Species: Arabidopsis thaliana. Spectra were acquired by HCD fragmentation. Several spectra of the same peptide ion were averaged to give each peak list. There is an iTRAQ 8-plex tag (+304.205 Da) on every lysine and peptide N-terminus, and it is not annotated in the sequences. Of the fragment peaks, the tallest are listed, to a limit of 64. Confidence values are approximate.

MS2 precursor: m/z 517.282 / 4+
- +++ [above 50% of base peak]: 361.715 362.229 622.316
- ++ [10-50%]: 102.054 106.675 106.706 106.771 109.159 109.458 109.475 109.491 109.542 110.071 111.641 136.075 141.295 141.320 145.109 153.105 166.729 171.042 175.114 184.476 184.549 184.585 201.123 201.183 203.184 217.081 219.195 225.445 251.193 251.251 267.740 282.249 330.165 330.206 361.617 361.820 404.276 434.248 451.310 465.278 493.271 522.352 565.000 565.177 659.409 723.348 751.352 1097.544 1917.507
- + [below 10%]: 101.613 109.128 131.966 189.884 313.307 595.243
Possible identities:
1) GMEELTDIVDHAK	confident, 99%
PTMs: only the fixed ones
Formula: C75[13C]14H148N22[15N]2O29S
Explained intensity: 37%
Source protein: NADH dehydrogenase [ubiquinone] 1 alpha subcomplex subunit 6 (At3g12260, Q9LHI0)
Location: 82-94
Interpreted peaks: 451.31 y1 | 522.35 y2 | 659.41 y3 | 330.21 y3++ | 362.23 b1 | 493.27 b2 | 622.32 b3 | 751.35 b4 | 465.28 a2 | 723.35 a4 | 330.17 internal LTD | 102.05 imm(E) | 110.07 imm(H)